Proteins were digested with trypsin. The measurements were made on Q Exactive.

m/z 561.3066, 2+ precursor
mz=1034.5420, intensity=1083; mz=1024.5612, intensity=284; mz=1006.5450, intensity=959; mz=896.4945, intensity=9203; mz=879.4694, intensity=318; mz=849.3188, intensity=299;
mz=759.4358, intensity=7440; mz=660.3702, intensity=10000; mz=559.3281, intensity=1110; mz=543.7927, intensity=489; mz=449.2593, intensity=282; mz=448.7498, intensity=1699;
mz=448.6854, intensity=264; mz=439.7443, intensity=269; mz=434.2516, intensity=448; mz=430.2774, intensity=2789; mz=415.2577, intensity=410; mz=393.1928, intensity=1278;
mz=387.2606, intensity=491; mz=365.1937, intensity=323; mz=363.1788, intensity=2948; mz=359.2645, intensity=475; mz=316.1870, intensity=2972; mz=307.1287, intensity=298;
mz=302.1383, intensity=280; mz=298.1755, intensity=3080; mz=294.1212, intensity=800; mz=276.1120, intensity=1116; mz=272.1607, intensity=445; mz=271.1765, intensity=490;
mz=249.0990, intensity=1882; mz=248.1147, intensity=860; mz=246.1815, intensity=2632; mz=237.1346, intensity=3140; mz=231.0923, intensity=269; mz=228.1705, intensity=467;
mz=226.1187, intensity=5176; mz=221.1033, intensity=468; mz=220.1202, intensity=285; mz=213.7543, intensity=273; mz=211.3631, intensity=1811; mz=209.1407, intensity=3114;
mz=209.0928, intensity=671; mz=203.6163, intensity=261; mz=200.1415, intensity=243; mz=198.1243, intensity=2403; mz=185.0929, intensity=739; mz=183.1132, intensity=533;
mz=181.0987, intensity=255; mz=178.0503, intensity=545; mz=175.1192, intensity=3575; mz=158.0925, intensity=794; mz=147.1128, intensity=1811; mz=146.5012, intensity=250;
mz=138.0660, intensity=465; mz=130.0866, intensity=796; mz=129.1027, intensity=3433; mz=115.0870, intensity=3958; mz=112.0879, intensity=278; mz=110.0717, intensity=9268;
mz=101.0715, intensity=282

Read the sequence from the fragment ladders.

Precursor (2+) at m/z 561.3066: neutral mass 1120.599 Da.

y ladder from the C-terminus, baseline water + proton = 19.018:
y1 175.1192: +156.1014 = R
y 430.2774: +255.1582 = perhaps R + V (order unknown)
y 559.3281: +129.0507 = E
y 660.3702: +101.0421 = T
y 759.4358: +99.0656 = V
y 896.4945: +137.0587 = H
y 1024.5612: +128.0667 = Q
Between the last y ion and the whole peptide (MH+): 97.04 = P

b fragments, read from the N-terminus, starting with one proton (1.007):
b2 226.1187: +225.1114 = perhaps P + Q (order unknown)
b3 363.1788: +137.0601 = H

Result: PQHVTE[255.1582 Da]R, incomplete where a mass is shown.

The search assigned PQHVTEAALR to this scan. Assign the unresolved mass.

- AAL: calculated 255.158, observed 255.1582
Its calculated mass is 1120.599 Da, and the precursor gives 1120.599.

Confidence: 99%
Peaks accounted for: 101.0715 (Q immonium), 110.0717 (H immonium), 112.0879 (R-NH3 immonium), 158.0925 (y1-NH3+), 175.1192 (y1+), 198.1243 (a2+), 209.0928 (b2-NH3+), 209.1407 (internal-HV-CO), 226.1187 (b2+), 237.1346 (internal-HV), 271.1765 (y2-NH3+), 363.1788 (b3+), 365.1937 (internal-QHV), 430.2774 (y4+), 439.7443 (y8-H2O++), 448.7498 (y8++), 559.3281 (y5+), 660.3702 (y6+), 759.4358 (y7+), 879.4694 (y8-NH3+), 896.4945 (y8+), 1006.5450 (y9-H2O+), 1024.5612 (y9+)